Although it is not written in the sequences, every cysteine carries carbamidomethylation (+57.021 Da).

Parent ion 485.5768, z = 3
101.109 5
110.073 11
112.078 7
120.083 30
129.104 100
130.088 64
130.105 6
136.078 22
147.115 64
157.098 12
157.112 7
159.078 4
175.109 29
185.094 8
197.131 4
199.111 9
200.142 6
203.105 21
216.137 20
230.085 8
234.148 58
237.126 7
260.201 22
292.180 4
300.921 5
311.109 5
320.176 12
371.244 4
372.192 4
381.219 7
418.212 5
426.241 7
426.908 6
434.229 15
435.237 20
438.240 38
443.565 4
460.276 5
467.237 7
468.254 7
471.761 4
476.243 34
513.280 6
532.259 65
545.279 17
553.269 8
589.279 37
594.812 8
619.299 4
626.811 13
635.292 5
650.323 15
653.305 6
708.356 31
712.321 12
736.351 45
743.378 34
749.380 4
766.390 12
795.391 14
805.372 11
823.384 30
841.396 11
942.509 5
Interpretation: TTYM[Oxidation]AKPNEVER
Confidence: fairly high
Modified residues: oxidation on M4
Theoretical neutral mass: 1453.6871 Da
Mass error: +14.7 ppm
Source protein: Large ribosomal subunit protein uL13 (rplM, A0AAW9JRP5)
Species: Carnobacterium maltaromaticum
Measured neutral mass: 1453.709 Da
Labelled peaks: y6 743.378, a2 175.109, immonium Y 136.078, b2 203.105, y9 2+ 545.279, y10 2+ 626.811, y10-CH4SO 2+ 594.812, b2-H2O 185.094, y1-H2O 157.112, y9-CH4SO 2+ 513.280, y8 942.509, immonium K 101.109, y10 3+ 418.212, y6 2+ 372.192, y8 2+ 471.761

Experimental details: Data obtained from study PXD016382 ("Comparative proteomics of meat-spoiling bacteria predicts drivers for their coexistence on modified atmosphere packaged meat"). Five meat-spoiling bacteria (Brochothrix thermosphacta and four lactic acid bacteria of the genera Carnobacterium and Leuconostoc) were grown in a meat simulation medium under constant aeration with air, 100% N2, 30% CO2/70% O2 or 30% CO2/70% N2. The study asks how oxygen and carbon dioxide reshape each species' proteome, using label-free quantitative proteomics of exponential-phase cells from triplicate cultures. The sample: material: bacterial cells; medium: meat simulation medium; time: exponential growth phase. The digestion used trypsin. How were the spectra acquired? On Q Exactive HF-X, using HCD.